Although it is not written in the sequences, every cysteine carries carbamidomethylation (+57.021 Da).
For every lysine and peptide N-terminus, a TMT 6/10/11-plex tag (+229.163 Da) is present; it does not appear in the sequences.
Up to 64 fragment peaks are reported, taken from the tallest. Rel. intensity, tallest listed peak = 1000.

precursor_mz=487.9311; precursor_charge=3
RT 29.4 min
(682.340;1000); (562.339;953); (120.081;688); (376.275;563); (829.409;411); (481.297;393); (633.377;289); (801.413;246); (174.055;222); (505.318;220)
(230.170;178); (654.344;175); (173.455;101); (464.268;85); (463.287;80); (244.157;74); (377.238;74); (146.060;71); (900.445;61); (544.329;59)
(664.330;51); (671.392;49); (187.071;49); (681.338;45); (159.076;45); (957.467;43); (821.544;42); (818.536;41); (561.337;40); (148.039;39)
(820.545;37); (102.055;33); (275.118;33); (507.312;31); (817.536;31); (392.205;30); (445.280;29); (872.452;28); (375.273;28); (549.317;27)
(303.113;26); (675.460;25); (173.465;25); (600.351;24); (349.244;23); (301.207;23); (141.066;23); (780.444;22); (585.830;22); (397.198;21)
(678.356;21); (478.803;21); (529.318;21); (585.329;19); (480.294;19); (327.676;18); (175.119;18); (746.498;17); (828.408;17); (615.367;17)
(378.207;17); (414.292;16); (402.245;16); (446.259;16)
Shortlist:
1. FSAM[+15.9949]FQEK - 99%
Modified residues: oxidation on M4; Chemical formula: C61[13C]8H106N12[15N]2O18S; Monoisotopic mass: 1460.7739 Da; Bond coverage: 6 of 7; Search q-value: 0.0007; Species: Homo sapiens; Stretches of unproven order: A3-M4
Fragment ions: 376.275 -> y1 | 505.318 -> y2 | 633.377 -> y3 | 780.444 -> y4 | 377.238 -> b1 | 464.268 -> b2 | 682.340 -> b4 | 829.409 -> b5 | 957.467 -> b6 | 244.157 -> y2-H2O++ | 615.367 -> y3-H2O | 446.259 -> b2-H2O | 664.330 -> b4-H2O | 349.244 -> a1 | 507.312 -> a3 | 654.344 -> a4 | 801.413 -> a5 | 141.066 -> internal-SA-H2O | 159.076 -> internal-SA | 102.055 -> immonium E | 120.081 -> immonium F | 230.170 -> cleaved tag

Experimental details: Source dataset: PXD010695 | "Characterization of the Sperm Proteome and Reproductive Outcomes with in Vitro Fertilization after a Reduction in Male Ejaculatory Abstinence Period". Source organism: Homo sapiens. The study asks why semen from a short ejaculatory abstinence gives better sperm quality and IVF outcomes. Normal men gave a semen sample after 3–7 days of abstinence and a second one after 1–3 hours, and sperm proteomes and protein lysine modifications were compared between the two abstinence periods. Sample conditions: material: sperm from semen; clinical group: normal. Proteolysis was carried out with trypsin. Recorded with HCD fragmentation (instrument: Orbitrap Fusion).